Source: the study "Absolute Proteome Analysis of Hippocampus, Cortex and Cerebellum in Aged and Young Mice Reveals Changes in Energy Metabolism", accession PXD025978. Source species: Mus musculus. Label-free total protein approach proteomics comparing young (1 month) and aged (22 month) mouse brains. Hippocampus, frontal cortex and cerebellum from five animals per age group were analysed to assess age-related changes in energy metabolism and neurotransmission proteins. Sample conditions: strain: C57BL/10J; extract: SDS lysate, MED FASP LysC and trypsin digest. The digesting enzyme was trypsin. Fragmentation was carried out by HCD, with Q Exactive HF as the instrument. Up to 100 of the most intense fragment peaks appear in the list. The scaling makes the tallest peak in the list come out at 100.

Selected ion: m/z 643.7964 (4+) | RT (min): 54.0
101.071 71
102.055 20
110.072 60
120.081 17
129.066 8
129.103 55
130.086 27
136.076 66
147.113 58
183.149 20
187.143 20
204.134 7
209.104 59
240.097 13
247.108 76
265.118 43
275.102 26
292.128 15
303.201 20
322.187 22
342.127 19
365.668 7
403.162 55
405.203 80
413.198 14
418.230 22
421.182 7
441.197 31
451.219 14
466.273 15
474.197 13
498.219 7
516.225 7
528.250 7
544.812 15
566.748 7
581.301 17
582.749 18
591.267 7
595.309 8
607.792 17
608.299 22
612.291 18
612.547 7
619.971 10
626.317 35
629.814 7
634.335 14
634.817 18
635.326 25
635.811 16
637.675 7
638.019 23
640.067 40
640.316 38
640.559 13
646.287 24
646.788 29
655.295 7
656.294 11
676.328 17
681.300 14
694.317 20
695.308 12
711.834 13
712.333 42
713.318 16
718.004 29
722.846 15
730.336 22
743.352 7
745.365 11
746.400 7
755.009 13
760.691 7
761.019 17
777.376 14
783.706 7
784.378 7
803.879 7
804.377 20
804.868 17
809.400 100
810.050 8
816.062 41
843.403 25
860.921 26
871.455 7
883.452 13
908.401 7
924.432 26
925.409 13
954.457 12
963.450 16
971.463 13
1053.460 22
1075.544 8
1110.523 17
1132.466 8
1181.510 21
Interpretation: EYQAMRENQLQQEDPMDRYK (very high, 99%)
Formula: C107H166N32O38S2 | Precursor mass error: +3.2 ppm | Matched intensity: 45% | Bond coverage: 15 of 19 | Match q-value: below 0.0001 | From protein: Rab GTPase-activating protein 1-like (Rabgap1l, A6H6A9) | Precursor neutral mass: 2571.156 Da
Marked peaks: 101.071 immonium Q; 102.055 a1; 129.103 y1-H2O; 130.086 y1-NH3; 136.076 immonium Y; 147.113 y1; 265.118 a2; 275.102 b2-H2O; 403.162 b3-H2O; 405.203 y6++; 466.273 y3; 474.197 b4-H2O; 528.250 RENQ internal; 566.748 b9-H2O++; 581.301 y4; 582.749 y9-NH3++; 591.267 y9++; 646.287 y10-H2O++; 646.788 y10-NH3++; 655.295 y10++; 694.317 y16+++; 695.308 y5-NH3; 711.834 y11++; 712.333 y5; 718.004 y17+++; 755.009 b18+++; 760.691 y18+++; 761.019 y18+++ iso1; 809.400 y6; 908.401 b7; 924.432 y7; 1053.460 y8; 1132.466 b9-H2O; 1181.510 y9